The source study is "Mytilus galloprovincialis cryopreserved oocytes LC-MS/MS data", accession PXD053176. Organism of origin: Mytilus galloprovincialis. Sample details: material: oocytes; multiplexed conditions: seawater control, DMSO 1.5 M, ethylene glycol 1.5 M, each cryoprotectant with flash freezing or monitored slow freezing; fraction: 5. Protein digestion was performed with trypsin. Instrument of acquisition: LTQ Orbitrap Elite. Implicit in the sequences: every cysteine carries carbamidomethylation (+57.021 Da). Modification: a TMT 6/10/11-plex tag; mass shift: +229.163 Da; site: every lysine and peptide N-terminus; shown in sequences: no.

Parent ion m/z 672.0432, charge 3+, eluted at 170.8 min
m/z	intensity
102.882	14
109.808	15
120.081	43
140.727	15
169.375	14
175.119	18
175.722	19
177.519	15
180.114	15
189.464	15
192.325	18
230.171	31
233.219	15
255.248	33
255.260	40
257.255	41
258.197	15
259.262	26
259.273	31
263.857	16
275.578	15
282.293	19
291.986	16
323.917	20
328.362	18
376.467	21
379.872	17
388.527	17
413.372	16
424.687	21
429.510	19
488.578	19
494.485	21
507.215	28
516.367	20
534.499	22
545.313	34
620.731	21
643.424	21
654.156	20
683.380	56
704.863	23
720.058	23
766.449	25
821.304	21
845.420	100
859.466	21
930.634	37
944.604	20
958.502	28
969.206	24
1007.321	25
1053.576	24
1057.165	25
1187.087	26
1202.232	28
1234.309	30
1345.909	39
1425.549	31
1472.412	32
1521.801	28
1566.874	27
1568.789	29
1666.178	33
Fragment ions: y1 +R = 175.119, y7 = 683.380, b3 +DSL = 545.313, b6 +GQD = 845.420, b7 +I = 958.502, imm(F) = 120.081, cleaved tag = 230.171
Putative peptide: DSLGQDIFLIGSPGPLR
Probability: 90%
Calculated monoisotopic mass: 2013.1098 Da
Mass error: -1.0 ppm
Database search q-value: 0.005
From protein: von Willebrand factor A domain-containing protein 8 (MGAL_10B043126, A0A8B6DXY2)
Protein positions: 91-107
Species: Mytilus galloprovincialis
Neutral mass: 2013.108 Da